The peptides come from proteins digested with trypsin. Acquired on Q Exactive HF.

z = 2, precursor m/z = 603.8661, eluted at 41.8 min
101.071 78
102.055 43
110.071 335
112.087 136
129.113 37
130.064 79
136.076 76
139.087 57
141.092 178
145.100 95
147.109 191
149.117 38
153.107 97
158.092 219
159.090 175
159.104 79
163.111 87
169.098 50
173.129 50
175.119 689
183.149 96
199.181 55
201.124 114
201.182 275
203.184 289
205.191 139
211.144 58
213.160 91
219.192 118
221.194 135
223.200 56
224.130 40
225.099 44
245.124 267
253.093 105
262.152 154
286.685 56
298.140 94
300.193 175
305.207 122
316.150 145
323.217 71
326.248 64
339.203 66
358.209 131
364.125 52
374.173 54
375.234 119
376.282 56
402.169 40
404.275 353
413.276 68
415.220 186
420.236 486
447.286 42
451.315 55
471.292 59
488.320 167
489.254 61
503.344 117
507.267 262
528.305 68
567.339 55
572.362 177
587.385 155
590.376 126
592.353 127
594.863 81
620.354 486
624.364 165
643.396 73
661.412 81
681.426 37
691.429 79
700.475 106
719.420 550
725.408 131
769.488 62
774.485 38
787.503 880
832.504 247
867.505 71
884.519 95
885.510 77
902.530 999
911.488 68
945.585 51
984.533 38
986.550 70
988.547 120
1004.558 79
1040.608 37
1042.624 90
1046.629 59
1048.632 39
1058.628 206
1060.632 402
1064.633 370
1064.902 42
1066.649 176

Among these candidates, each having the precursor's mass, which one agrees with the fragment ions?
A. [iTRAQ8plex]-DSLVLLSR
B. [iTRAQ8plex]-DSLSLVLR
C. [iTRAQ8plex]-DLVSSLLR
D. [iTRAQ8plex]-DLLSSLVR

Choice A ([iTRAQ8plex]-DSLVLLSR). Matched fragment ions of the b and y series: 13 for A, 7 for B, 5 for C and 3 for D.

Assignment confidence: secure, 99%
Ions assigned:
112.087 immonium R-NH3
129.113 immonium R
158.092 y1-NH3
175.119 y1
245.124 y2-NH3
262.152 y2
300.193 SLV internal
358.209 y3-NH3
375.234 y3
413.276 SLVL internal
420.236 b1
471.292 y4-NH3
488.320 y4
489.254 b2-H2O
507.267 b2
587.385 y5
592.353 a3
594.863 precursor-H2O^2
620.354 b3
691.429 a4
700.475 y6
719.420 b4
769.488 y7-H2O
787.503 y7
832.504 b5
945.585 b6